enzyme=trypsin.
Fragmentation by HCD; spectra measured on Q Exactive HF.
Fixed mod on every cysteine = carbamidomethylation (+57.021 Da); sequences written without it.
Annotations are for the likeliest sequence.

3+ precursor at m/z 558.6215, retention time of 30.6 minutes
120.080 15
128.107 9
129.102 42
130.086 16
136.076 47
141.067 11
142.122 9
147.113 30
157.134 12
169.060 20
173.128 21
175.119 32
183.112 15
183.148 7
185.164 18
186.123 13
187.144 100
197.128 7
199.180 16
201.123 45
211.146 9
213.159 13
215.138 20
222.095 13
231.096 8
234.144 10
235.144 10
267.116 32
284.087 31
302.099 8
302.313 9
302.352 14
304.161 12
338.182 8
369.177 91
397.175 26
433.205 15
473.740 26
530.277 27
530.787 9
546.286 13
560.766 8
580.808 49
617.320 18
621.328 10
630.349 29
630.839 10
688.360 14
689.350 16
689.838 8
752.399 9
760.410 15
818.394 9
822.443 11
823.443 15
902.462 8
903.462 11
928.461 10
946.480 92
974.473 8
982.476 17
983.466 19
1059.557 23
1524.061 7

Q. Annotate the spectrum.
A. y1 +K = 147.113 | y2 +S = 234.144 | y6 = 760.410 | y8 +GE = 946.480 | y8²⁺ = 473.740 | y9 +I = 1059.557 | y9²⁺ = 530.277 | y10²⁺ +T = 580.808 | y11²⁺ +V = 630.349 | b3 +EGD = 302.099 | y1-H2O = 129.102 | y1-NH3 = 130.086 | y8-H2O = 928.461 | y11-H2O²⁺ = 621.328 | b2-H2O = 169.060 | b3-H2O = 284.087 | b4-H2O = 397.175

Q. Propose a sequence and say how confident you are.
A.
1. EGDIVTIGECRPLSK: 0.99

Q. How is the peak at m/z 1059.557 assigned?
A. At m/z 1059.557: y9, corresponding to the last 9 residues (IGECRPLSK), charge 1+.

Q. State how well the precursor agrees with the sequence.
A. -1.6 ppm, based on a calculated m/z of 558.6224.

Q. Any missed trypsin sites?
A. It has none.

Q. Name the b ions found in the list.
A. b3.